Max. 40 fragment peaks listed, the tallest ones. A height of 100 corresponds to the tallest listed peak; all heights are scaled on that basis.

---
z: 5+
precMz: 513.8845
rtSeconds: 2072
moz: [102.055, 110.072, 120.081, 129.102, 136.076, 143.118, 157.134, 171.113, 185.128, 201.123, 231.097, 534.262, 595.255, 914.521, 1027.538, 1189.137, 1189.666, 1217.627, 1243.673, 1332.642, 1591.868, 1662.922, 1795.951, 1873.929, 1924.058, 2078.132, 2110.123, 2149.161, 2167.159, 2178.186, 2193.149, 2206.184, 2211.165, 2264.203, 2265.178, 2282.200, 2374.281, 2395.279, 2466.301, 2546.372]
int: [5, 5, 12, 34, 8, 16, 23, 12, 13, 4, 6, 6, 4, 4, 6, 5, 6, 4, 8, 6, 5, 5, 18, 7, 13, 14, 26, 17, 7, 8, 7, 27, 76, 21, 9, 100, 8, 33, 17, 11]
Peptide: VALATGEKGFGYKNSKFHRVIKD
How sure: 90%
Modifications: none
Theoretical neutral mass: 2564.3863 Da
Mass error: -0.1 ppm
Bonds covered: 10 of 22
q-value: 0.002
Protein's organism: Mus musculus
Residues the ladder does not order: G6-E7, G9-F10, G11-K13, N14-K16, F17-D23
Matched peaks: 914.52 is y7+, 1243.67 is y10+, 1591.87 is y13+, 1795.95 is y15+, 1924.06 is y16+, 2110.12 is y18+, 2211.17 is y19+, 2282.20 is y20+, 2395.28 is y21+, 2466.30 is y22+, 171.11 is b2+, 2193.15 is y19-H2O+, 2264.20 is y20-H2O+, 2265.18 is y20-NH3+, 1189.14 is y21-H2O++, 143.12 is a2+, 157.13 is int AL-CO, 185.13 is int AL, 102.06 is Imm-E, 110.07 is Imm-H, 120.08 is Imm-F, 136.08 is Imm-Y

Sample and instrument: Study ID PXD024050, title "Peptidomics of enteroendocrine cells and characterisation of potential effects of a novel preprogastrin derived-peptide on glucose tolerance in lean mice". The sample was taken from Mus musculus. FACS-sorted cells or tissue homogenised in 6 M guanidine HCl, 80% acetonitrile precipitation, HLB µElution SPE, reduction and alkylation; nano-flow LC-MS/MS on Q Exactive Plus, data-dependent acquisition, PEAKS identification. The workflow contained no protease digestion step.